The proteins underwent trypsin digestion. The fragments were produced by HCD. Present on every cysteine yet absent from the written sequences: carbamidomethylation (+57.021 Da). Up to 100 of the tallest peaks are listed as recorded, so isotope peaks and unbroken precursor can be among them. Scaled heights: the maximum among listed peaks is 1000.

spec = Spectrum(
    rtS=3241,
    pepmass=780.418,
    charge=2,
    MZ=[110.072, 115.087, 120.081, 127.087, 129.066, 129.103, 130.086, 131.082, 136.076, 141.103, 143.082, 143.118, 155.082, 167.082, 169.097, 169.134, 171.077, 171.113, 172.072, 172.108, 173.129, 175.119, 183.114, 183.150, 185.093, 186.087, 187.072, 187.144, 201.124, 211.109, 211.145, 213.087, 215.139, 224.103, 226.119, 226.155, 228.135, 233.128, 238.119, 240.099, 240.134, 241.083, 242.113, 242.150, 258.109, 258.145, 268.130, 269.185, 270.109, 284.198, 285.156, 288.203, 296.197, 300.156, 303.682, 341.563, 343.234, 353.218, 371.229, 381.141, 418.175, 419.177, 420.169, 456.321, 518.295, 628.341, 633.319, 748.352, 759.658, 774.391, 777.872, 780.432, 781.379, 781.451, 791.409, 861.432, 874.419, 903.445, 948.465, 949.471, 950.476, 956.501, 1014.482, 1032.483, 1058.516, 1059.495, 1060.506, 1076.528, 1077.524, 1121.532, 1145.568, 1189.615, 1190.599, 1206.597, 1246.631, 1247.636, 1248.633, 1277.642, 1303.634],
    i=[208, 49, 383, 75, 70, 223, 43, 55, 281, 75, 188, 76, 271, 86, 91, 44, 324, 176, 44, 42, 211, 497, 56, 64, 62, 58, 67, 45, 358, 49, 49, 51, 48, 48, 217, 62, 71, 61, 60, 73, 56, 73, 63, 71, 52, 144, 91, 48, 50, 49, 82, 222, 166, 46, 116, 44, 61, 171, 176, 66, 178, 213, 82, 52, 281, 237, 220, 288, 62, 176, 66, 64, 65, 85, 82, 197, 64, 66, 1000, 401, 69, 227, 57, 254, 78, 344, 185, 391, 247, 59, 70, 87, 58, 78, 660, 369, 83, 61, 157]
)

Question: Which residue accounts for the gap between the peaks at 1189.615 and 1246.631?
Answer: The gap amounts to 57.016; the matching residue is glycine (G) at residue mass 57.021.

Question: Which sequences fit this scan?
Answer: LSIGLQSLDDTELR, probability 99%

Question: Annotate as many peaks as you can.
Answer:
y1 +R: 175.119
y2 +L: 288.203
y4 +TE: 518.295
y5 +D: 633.319
y6 +D: 748.352
y7 +L: 861.432
y8 +S: 948.465
y9 +Q: 1076.528
y10 +L: 1189.615
y11 +G: 1246.631
b2 +LS: 201.124
b4 +IG: 371.229
y9-18: 1058.516
y9-17: 1059.495
b2-18: 183.114
b3-18: 296.197
b4-18: 353.218
a2: 173.129
a4: 343.234
int IG-28: 143.118
int IG: 171.113
int SIG-18: 240.134
int LQ: 242.150
int SIG: 258.145
int IGL: 284.198
y8+i: 949.471
y8+2i: 950.476
y9-17+i: 1060.506
y9+i: 1077.524
y11+i: 1247.636
y11+2i: 1248.633

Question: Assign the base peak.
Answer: The identity of the m/z 948.465 peak is y8: the last 8 residues (SLDDTELR), charge 1+.

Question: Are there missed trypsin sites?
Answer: No, none.

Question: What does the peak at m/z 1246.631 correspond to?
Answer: That's y11 at m/z 1246.631, in other words the last 11 residues (GLQSLDDTELR), charge 1+.

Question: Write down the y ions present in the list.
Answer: y1, y2, y4, y5, y6, y7, y8, y9, y10 and y11.